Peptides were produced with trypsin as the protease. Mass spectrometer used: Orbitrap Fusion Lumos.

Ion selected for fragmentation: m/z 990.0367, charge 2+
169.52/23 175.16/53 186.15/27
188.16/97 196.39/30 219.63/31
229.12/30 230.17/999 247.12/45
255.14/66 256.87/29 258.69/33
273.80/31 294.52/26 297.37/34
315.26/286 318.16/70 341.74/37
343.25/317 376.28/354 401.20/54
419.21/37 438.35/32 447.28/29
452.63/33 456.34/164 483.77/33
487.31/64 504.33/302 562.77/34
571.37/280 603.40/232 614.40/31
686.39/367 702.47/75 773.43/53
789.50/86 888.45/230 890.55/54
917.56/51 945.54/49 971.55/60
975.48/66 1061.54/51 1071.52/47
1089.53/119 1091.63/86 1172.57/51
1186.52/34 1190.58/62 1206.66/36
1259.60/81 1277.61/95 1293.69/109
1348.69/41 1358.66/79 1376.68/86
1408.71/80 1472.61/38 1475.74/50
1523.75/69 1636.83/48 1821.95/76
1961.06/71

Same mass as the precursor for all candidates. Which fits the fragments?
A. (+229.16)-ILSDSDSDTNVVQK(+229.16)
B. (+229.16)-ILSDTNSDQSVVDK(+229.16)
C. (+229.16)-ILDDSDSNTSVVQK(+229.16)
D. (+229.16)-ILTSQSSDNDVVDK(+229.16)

Selected: C, (+229.16)-ILDDSDSNTSVVQK(+229.16). Ion matches (b and y): 12 for A, 5 for B, 24 for C and 5 for D.

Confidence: 99%
Peak assignments:
int LD 229.12
cleaved tag 230.17
a1 315.26
b1 343.25
y1 376.28
b2 456.34
y2-NH3 487.31
y2 504.33
b3 571.37
y3 603.40
b4 686.39
y4 702.47
b5 773.43
y5 789.50
b6 888.45
y6 890.55
b7 975.48
a8 1061.54
b8-H2O 1071.52
b8 1089.53
y8 1091.63
b9-H2O 1172.57
b9 1190.58
y9 1206.66
b10-H2O 1259.60
b10 1277.61
y10 1293.69
a11 1348.69
b11-H2O 1358.66
b11 1376.68
y11 1408.71
b12 1475.74
y12 1523.75
y13 1636.83